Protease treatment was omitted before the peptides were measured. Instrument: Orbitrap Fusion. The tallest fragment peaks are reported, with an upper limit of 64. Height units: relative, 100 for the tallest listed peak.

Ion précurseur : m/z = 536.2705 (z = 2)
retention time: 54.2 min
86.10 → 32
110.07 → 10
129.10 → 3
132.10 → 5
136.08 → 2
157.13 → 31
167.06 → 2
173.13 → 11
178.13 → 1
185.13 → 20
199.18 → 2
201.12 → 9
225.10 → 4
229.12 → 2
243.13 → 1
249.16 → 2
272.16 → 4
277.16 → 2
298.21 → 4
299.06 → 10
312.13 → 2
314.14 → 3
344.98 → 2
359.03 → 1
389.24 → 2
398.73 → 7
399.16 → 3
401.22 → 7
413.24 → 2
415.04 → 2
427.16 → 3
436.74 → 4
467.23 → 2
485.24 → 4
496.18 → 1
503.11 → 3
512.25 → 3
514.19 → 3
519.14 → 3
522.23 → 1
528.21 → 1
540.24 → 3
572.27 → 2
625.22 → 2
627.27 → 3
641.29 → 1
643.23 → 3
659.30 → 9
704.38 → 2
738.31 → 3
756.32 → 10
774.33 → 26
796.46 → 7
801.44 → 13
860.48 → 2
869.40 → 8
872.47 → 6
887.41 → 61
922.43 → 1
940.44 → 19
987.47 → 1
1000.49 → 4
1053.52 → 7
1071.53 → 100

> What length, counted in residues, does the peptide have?
It contains 10 residues.

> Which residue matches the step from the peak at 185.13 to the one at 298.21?
Gap: 113.08 | Match: leucine or isoleucine (L/I) | Residue mass: 113.08

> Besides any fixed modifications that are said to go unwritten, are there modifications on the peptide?
Nope.

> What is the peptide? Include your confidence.
ALLDSSHSEL, confident

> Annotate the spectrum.
132.10 -> y1 +L, 485.24 -> y4 +HSE, 572.27 -> y5 +S, 659.30 -> y6 +S, 774.33 -> y7 +D, 887.41 -> y8 +L, 1000.49 -> y9 +L, 185.13 -> b2 +AL, 298.21 -> b3 +L, 413.24 -> b4 +D, 940.44 -> b9, 243.13 -> y2-H2O, 467.23 -> y4-H2O, 641.29 -> y6-H2O, 756.32 -> y7-H2O, 869.40 -> y8-H2O, 922.43 -> b9-H2O, 157.13 -> a2, 1071.53 -> parent, 201.12 -> LD-CO internal, 225.10 -> SH internal, 229.12 -> LD internal, 312.13 -> SSH internal, 399.16 -> SSHS internal, 427.16 -> DSSH internal, 86.10 -> imm. L/I, 110.07 -> imm. H

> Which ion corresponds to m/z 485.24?
The ion at m/z 485.24 is y4, corresponding to the last 4 residues (HSEL), charge 1+.

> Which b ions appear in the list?
b2, b3, b4 and b9.